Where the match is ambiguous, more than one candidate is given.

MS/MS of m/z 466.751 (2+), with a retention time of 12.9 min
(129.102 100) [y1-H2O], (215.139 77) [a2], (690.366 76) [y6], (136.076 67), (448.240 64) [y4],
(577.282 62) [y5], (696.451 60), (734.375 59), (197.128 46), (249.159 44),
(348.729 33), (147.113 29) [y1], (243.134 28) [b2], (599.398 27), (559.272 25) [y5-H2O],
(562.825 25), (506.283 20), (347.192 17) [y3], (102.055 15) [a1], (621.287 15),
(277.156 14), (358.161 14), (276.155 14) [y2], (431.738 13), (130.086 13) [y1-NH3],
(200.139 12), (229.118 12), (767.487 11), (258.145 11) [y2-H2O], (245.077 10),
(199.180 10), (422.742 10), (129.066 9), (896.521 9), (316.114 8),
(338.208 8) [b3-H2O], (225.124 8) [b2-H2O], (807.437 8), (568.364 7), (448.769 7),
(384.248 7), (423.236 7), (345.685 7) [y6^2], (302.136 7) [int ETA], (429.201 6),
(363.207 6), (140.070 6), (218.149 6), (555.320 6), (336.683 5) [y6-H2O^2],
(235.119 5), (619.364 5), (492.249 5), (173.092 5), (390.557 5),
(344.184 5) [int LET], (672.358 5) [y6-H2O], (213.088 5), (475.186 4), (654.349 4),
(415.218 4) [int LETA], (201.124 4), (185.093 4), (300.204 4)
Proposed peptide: EILETAEK (confidence 0.99)
Modifications: none | Elemental formula: C40H69N9O16 | Explained intensity: 47% | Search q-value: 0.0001 | Protein match: UDP-glucose 4-epimerase (Amuc_1125, B2UR66) | Protein positions: 262-269 | Observed mass: 931.487 Da | Order not fixed by the main ion series: E1-I2

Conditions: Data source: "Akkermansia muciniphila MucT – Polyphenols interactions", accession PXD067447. The specimen is from Akkermansia muciniphila ATCC BAA-835. The sample: strain: MucT (ATCC BAA-835); material: cells; medium: basal medium; treatment: vehicle control; time: 21 h. The digestion used trypsin. Measured on Orbitrap Exploris 480 (HCD).